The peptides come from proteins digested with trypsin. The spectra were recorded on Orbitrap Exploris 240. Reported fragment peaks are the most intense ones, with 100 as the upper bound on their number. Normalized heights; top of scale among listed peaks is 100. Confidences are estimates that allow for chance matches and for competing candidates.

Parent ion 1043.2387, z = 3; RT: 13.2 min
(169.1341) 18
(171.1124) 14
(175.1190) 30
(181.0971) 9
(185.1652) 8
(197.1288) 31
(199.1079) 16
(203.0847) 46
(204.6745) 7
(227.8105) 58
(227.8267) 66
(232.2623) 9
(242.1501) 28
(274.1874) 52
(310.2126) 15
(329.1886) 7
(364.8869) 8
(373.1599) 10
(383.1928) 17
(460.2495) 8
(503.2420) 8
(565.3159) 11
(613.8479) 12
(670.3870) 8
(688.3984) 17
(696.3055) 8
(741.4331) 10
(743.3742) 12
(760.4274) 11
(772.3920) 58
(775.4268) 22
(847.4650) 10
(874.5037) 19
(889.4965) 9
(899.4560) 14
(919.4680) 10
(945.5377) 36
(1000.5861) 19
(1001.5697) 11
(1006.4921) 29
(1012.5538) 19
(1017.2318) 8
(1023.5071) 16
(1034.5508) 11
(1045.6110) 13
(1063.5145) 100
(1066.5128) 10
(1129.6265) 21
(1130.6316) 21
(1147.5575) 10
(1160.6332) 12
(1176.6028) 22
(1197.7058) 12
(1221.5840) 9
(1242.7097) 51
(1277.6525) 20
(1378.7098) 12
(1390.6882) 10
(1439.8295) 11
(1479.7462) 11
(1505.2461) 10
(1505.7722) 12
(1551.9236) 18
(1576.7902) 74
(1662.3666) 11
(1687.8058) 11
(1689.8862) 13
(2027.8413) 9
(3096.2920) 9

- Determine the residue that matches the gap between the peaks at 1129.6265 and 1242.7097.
  Here the gap is 113.0832, a match for leucine or isoleucine (L/I) with its residue mass of 113.0841.

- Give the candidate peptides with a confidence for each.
  IQIQKEFLELPVLPTTTIGSFPQSADVR
Assignment confidence: confident
Competing matches: -

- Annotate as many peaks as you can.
  169.1341 is int PV-CO, 171.1124 is int IG, 175.1190 is y1, 181.0971 is int PT-H2O, 197.1288 is int PV, 199.1079 is int PT, 242.1501 is b2, 274.1874 is y2, 310.2126 is int LPV, 460.2495 is y4, 565.3159 is b9²⁺, 670.3870 is b11²⁺, 772.3920 is y7, 919.4680 is y8, 1000.5861 is b8, 1006.4921 is y9, 1063.5145 is y10, 1129.6265 is b9, 1130.6316 is b9 M+1, 1176.6028 is y11, 1242.7097 is b10, 1277.6525 is y12, 1378.7098 is y13, 1479.7462 is y14, 1551.9236 is b13, 1576.7902 is y15, 1689.8862 is y16

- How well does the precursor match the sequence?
  The calculated value is m/z 1043.2394, and the resulting error is -0.7 ppm.

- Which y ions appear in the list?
  y1, y2, y4, y7, y8, y9, y10, y11, y12, y13, y14, y15 and y16.

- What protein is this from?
  5-methyltetrahydropteroyltriglutamate--homocysteine S-methyltransferase (LZC39_12400, A0AAW5EBY1), residues 4 to 31.

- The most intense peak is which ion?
  Peak m/z 1063.5145 -> y10: the last 10 residues (GSFPQSADVR), charge 1+.